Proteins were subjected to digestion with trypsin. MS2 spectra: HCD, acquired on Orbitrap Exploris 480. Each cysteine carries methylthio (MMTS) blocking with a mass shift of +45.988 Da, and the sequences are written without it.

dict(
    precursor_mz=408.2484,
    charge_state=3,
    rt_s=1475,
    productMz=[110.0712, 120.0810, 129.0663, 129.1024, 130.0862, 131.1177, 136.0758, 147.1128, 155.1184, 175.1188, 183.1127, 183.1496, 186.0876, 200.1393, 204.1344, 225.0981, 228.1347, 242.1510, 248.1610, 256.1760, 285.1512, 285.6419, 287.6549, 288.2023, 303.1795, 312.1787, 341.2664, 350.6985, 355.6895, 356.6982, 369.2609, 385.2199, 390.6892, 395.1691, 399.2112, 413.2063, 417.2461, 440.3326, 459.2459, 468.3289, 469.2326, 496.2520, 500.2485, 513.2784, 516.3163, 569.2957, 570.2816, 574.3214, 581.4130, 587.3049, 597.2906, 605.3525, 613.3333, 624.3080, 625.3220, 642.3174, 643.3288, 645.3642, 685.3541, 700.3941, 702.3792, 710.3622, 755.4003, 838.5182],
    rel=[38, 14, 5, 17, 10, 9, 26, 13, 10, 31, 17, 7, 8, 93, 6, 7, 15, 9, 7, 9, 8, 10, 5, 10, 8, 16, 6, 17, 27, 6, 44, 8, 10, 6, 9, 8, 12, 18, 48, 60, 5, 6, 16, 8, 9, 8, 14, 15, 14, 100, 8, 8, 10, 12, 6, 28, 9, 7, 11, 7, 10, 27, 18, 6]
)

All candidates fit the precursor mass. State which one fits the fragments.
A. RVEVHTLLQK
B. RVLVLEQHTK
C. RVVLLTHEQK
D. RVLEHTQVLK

RVLVLEQHTK, listed as B. Count of matched b and y ions: 4 for A, 11 for B, 6 for C and 3 for D.

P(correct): 99%
Fragment matches:
  147.1128 y1
  248.1610 y2
  385.2199 y3
  513.2784 y4
  642.3174 y5
  755.4003 y6
  256.1760 b2
  369.2609 b3
  468.3289 b4
  581.4130 b5
  838.5182 b7
  129.1024 y1-H2O
  130.0862 y1-NH3
  496.2520 y4-NH3
  624.3080 y5-H2O
  120.0810 b2-NH3^2
  341.2664 a3
  440.3326 a4
  395.1691 EQH internal
  110.0712 Imm-H